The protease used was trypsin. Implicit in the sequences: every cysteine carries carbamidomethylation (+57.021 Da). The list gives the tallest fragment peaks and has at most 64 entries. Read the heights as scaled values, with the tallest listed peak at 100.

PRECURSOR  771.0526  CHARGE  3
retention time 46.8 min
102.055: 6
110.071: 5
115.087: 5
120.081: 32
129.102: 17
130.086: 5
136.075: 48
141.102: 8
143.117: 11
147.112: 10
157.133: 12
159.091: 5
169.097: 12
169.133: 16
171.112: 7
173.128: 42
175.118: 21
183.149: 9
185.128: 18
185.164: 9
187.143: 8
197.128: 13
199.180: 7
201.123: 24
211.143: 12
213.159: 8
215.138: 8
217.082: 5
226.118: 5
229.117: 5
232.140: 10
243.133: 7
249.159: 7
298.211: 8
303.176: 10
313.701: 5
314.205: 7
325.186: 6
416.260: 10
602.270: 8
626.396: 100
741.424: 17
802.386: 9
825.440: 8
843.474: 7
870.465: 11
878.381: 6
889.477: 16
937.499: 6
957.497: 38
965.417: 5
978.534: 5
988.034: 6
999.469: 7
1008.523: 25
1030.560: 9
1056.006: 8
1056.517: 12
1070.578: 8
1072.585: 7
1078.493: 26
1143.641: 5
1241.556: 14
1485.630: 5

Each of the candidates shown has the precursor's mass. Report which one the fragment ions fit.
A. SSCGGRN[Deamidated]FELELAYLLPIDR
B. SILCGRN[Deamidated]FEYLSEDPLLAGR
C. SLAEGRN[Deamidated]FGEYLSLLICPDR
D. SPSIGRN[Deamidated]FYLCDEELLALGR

B (SILCGRN[Deamidated]FEYLSEDPLLAGR). Matched b and y ions: 1 for A, 17 for B, 3 for C and 3 for D.

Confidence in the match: very high, 98%
Ions assigned:
mz,ion
626.396,y6
136.075,immonium Y
173.128,a2
957.497,y9
120.081,immonium F
1078.493,b9
201.123,b2
175.118,y1
185.128,internal-LA
741.424,y7
1241.556,b10
1056.517,y18++ isotope
157.133,internal-LA-CO
211.143,internal-PL
870.465,y8
416.260,y4
232.140,y2
303.176,y3
183.149,internal-PL-CO
802.386,b7
1056.006,y18++
1070.578,y10
298.211,internal-LLA
314.205,b3
999.469,y17++
102.055,immonium E
313.701,y6++
217.082,internal-SE